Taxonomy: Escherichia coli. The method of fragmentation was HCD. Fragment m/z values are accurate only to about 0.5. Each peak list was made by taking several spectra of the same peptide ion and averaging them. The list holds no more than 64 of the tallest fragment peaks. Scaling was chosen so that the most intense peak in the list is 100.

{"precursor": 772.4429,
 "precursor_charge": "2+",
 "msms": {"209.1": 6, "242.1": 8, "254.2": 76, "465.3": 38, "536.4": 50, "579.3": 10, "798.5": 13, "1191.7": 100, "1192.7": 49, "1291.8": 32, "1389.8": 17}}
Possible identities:
- GPVVDENALIAAL(+6)QK: 90%
PTMs: a heavy SILAC label on L13 | Calculated mass: 1542.8713 Da | Explained intensity: 85% | Bonds covered: 5 of 14
Fragment matches: 1191.7 y11; 254.2 b3; 536.4 y5; 1192.7 y11 13C; 465.3 y4; 1389.8 y13; 579.3 b6-H2O